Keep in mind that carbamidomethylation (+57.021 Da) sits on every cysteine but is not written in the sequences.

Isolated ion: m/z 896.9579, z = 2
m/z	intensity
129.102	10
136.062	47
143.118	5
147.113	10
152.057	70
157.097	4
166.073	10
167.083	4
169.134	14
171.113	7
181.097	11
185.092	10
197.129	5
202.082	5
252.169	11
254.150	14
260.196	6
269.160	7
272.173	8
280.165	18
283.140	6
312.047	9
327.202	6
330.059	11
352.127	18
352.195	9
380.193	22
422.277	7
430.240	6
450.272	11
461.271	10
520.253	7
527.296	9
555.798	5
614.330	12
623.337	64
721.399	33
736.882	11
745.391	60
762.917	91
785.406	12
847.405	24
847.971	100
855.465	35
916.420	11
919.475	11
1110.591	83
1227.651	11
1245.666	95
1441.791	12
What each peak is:
mz,ion
147.113,y1
260.196,y2
461.271,y4
919.475,y8
1245.666,y11
623.337,y11^2
1441.791,y13
721.399,y13^2
171.113,b2
352.127,b3
129.102,y1-18
1227.651,y11-18
614.330,y11-18^2
762.917,y14-98^2
254.150,b3-98
450.272,b5-98
143.118,a2
847.971,precursor-98^2
169.134,PV-28 internal
197.129,PV internal
202.082,SN internal
327.202,PTK internal
Sequence: AVT[Phospho]PVPTKTEEVSNLK, probability 0.90
Modified residues: phosphorylation on T3 | Elemental formula: C75H130N19O29P | Calculated monoisotopic mass: 1791.9019 Da | Mass error: -0.4 ppm | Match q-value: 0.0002 | Protein's organism: Homo sapiens | Neutral mass: 1791.901 Da | Order taken from the database: A1-V2, P4-V5, P6-K8, T9-V12, S13-N14

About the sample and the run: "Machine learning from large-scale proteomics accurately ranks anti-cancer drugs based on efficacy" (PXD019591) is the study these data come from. Source species: Homo sapiens. Recorded for this sample: material: cancer cell line. Enzyme used for proteolysis: trypsin. Instrument used: Q Exactive Plus.